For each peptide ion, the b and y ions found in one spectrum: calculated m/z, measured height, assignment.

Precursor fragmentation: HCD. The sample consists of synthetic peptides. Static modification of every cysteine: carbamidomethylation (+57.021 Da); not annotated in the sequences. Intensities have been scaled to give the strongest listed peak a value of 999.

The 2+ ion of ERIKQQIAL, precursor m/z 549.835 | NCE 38
132.102 516 y1
203.139 664 y2
264.169 31 b4++
286.151 917 b2
316.223 33 y3
328.198 691 b5++
392.227 710 b6++
399.235 725 b3
448.769 262 b7++
484.288 92 b8++
485.314 15 y8++
527.330 999 b4
655.389 796 b5
783.447 973 b6
896.531 101 b7
967.568 58 b8

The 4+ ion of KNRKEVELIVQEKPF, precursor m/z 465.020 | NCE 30
166.086 69 y1
263.139 279 y2
324.671 25 y5++
328.696 4 b5++
333.198 11 b8+++
374.205 36 y6++
378.230 20 b6++
391.234 82 y3
399.246 6 b3
442.751 118 b7++
499.293 999 b8++
520.277 120 y4
527.341 6 b4
555.835 929 b9++
605.369 107 b10++
648.335 167 y5
656.384 13 b5
669.399 9 b11++
747.404 62 y6
755.452 20 b6
884.495 32 b7
997.579 32 b8

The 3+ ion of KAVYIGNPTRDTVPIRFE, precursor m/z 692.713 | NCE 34
148.060 100 y1
200.139 186 b2
226.119 11 y3++
295.129 97 y2
299.208 193 b3
331.187 32 y5++
451.230 47 y3
462.271 99 b4
564.314 15 y4
566.809 11 y9++
575.355 47 b5
608.328 14 b11++
617.333 10 y10++
658.852 16 b12++
661.367 282 y5
665.859 149 y11++
708.386 27 b13++
722.881 76 y12++
746.420 14 b7
751.392 659 y13++
760.435 38 y6
807.934 509 y14++
861.483 217 y7
889.465 999 y15++
938.999 846 y16++
974.518 891 y17++
976.510 49 y8

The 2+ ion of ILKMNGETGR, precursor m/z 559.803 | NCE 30
175.119 222 y1
227.175 242 b2
333.188 114 y3
446.719 999 y8++
486.311 45 b4
503.261 401 y9++
519.252 151 y5
633.295 494 y6
764.336 898 y7
892.431 767 y8
1005.515 54 y9

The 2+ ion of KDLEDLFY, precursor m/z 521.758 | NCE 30
182.081 999 y1
244.129 38 b2
301.145 4 b5++
329.150 251 y2
357.213 39 b3
357.687 4 b6++
431.221 1 b7++
442.234 2 y3
486.256 50 b4
557.261 1 y4
601.283 142 b5
714.367 509 b6
861.435 393 b7

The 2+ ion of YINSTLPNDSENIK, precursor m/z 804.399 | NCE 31
147.113 25 y1
260.197 15 y2
277.155 218 b2
374.240 65 y3
391.198 136 b3
458.722 62 y8++
478.230 21 b4
503.282 28 y4
515.264 13 y9++
579.277 28 b5
590.314 114 y5
692.361 10 b6
705.341 45 y6
819.384 39 y7
916.437 999 y8
1029.521 203 y9
1130.569 93 y10
1217.601 92 y11
1331.644 143 y12
1444.728 5 y13